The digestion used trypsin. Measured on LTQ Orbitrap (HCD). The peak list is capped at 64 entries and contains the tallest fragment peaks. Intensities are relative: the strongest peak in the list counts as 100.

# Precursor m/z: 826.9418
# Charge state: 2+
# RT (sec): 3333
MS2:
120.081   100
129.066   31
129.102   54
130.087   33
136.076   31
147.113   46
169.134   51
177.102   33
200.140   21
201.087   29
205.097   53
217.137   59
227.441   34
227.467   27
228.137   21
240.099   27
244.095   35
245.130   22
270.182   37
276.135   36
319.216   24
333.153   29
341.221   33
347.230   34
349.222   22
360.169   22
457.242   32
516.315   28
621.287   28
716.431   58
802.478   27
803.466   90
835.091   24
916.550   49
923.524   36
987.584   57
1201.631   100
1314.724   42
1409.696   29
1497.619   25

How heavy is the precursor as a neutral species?
The value is 1651.869 Da, the product of (m/z − 1.00728) and 2.

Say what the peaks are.
y1+ +K = 147.113; y3+ +IS = 347.230; y8+ = 716.431; y9+ +S = 803.466; y10+ +L = 916.550; y11+ +A = 987.584; b2+ +GF = 205.097; b3+ +A = 276.135; y1-H2O+ = 129.102; y1-NH3+ = 130.087; a2+ = 177.102; int NFA = 333.153; imm(F) = 120.081

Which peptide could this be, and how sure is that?
1. GFAENFALSGAAAVISK [99%]

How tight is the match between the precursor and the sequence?
Taking 826.9358 as the calculated m/z, the error equals +7.3 ppm.

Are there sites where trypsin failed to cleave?
No missed sites.

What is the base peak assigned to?
The m/z 120.081 peak is imm(F), meaning the immonium ion of phenylalanine.

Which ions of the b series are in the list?
b2 and b3.